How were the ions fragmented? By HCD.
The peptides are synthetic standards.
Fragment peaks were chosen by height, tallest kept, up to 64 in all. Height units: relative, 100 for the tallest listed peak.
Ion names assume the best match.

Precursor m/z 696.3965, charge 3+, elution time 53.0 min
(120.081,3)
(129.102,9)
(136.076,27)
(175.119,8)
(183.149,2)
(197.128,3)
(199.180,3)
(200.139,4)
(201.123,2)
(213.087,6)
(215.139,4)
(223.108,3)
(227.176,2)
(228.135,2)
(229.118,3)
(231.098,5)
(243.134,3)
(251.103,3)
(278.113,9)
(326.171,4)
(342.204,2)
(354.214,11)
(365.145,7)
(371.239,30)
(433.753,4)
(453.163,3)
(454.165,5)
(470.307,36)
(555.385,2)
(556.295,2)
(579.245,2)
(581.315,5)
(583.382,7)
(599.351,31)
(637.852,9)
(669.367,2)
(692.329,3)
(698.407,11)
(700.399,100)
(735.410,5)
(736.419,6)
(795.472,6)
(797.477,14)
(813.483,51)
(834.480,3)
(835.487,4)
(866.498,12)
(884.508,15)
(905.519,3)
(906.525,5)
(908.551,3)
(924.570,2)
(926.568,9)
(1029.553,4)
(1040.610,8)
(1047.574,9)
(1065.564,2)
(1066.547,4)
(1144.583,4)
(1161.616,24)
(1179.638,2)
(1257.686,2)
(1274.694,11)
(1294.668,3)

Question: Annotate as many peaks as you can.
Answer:
| m/z | ion |
|---|---|
| 175.119 | y1 |
| 371.239 | y3 |
| 470.307 | y4 |
| 599.351 | y5 |
| 700.399 | y6 |
| 813.483 | y7 |
| 926.568 | y8 |
| 1040.610 | y9 |
| 583.382 | b5 |
| 698.407 | b6 |
| 797.477 | b7 |
| 884.508 | b8 |
| 1047.574 | b9 |
| 1161.616 | b10 |
| 581.315 | b10++ |
| 1274.694 | b11 |
| 637.852 | b11++ |
| 354.214 | y3-NH3 |
| 795.472 | y7-H2O |
| 908.551 | y8-H2O |
| 866.498 | b8-H2O |
| 433.753 | b8-H2O++ |
| 1029.553 | b9-H2O |
| 1144.583 | b10-NH3 |
| 555.385 | a5 |
| 197.128 | int VP |
| 199.180 | int LL-CO |
| 200.139 | int NL-CO |
| 201.123 | int EV-CO |
| 213.087 | int TE-H2O |
| 215.139 | int LT |
| 223.108 | int SY-CO |
| 227.176 | int LL |
| 228.135 | int NL |
| 229.118 | int EV |
| 231.098 | int TE |
| 243.134 | int IE |
| 251.103 | int SY |
| 278.113 | int YN |
| 326.171 | int EVP |
| 342.204 | int IEV |
| 365.145 | int SYN |
| 136.076 | imm. Y |

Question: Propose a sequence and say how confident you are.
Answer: KIEVLDVSYNLLTEVPVR (very strong)

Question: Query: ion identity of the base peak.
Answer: m/z 700.399 is assigned as y6, that is, the last 6 residues (TEVPVR), charge 1+.